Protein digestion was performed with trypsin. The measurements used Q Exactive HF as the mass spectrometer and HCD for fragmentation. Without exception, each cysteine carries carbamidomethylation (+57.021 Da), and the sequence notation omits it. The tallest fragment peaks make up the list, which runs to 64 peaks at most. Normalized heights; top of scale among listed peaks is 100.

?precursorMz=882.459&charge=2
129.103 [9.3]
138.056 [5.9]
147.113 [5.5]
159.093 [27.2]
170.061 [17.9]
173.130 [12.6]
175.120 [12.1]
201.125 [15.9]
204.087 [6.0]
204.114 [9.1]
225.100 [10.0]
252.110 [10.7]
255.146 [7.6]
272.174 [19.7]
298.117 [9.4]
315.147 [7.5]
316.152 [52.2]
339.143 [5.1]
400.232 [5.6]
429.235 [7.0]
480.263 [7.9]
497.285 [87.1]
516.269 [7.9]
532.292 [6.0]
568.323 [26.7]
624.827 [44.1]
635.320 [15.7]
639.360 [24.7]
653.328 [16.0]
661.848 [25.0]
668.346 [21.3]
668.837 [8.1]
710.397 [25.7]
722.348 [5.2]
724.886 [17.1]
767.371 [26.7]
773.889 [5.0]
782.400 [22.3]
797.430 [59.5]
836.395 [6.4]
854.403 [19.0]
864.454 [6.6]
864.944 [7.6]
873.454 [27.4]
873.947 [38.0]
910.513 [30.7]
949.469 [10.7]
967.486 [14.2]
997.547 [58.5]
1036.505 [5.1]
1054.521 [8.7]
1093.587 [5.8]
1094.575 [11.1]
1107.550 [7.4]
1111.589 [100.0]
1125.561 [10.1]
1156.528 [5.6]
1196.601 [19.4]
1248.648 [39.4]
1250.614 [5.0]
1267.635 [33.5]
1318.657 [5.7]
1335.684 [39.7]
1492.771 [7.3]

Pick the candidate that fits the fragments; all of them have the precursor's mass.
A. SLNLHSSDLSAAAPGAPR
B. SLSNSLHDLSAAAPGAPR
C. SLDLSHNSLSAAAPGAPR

Answer: C
For the b and y ions, the match counts are 18 for A, 17 for B and 29 for C.

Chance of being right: 0.99
Interpreted peaks:
175.120: y1
272.174: y2
400.232: y4
497.285: y5
568.323: y6
639.360: y7
710.397: y8
797.430: y9
910.513: y10
997.547: y11
1111.589: y12
1248.648: y13
624.827: y13++
1335.684: y14
668.346: y14++
724.886: y15++
782.400: y16++
201.125: b2
316.152: b3
429.235: b4
516.269: b5
653.328: b6
767.371: b7
854.403: b8
967.486: b9
1054.521: b10
1125.561: b11
1196.601: b12
1267.635: b13
255.146: y2-NH3
480.263: y5-NH3
1093.587: y12-H2O
1318.657: y14-NH3
773.889: y16-NH3++
635.320: b6-H2O
836.395: b8-H2O
1036.505: b10-H2O
1107.550: b11-H2O
1250.614: b13-NH3
173.130: a2
873.454: precursor-H2O++
873.947: precursor-NH3++
225.100: SH internal
252.110: HN internal
339.143: SHN internal